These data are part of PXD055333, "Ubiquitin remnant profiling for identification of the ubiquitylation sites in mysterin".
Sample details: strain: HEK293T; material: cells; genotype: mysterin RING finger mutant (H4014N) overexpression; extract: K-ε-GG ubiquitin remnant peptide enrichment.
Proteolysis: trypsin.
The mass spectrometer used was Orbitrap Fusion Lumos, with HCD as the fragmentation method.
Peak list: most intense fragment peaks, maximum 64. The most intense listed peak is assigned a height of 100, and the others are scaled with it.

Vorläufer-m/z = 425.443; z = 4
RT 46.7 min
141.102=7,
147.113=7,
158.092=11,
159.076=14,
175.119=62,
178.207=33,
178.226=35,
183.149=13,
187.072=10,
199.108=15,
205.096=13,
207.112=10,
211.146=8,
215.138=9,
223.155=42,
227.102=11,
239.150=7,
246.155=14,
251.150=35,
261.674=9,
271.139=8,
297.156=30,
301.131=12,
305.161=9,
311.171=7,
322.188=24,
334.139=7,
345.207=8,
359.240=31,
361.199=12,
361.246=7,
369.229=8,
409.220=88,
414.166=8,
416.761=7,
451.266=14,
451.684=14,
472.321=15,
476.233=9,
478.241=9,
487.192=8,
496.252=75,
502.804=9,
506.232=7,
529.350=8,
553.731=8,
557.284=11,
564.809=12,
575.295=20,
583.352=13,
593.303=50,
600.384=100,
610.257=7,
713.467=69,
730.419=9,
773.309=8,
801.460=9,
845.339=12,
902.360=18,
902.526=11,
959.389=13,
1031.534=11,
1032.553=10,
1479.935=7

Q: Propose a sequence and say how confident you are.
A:
- FGEYHK[+114.0429]DDPSSFR (prob. 99%)

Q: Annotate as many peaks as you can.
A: 409.220: y3, 496.252: y4, 175.119: y1, 593.303: y5, 297.156: y5^2, 322.188: y2, 575.295: y5-18, 205.096: b2, 158.092: y1-17, 478.241: y4-18, 305.161: y2-17, 553.731: b8^2, 487.192: int. GEYH, 610.257: int. HK[+114.0429]DD, 334.139: b3

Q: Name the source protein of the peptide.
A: Protein transport protein Sec23A (SEC23A, Q15436), residues 557 to 569.